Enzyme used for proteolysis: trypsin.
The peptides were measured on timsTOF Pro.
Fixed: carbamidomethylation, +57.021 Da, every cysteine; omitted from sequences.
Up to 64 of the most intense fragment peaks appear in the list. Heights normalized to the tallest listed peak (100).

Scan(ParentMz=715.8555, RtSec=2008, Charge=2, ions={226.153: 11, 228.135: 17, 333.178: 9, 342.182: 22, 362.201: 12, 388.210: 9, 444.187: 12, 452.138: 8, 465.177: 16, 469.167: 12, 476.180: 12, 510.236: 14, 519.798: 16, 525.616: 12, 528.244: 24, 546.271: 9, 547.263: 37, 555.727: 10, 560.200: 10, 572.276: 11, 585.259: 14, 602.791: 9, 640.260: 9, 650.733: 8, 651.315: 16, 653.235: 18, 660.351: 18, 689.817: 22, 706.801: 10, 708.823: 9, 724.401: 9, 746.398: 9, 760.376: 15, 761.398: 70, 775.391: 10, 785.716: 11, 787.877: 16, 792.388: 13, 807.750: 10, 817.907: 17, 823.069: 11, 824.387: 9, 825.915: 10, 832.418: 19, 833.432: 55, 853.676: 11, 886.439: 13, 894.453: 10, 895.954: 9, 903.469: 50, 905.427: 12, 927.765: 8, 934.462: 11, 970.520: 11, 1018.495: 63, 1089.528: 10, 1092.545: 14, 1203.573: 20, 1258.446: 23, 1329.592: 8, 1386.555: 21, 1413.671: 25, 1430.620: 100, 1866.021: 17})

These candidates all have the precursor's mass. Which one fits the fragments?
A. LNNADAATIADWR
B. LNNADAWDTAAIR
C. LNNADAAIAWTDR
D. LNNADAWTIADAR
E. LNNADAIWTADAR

Answer: A (LNNADAATIADWR).

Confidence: firm
Marked peaks: y4+ (547.263); y5+ (660.351); y6+ (761.398); y7+ (832.418); y8+ (903.469); y9+ (1018.495); y10+ (1089.528); y11+ (1203.573); b2+ (228.135); b3+ (342.182); b5+ (528.244); y8-NH3+ (886.439); b5-H2O+ (510.236)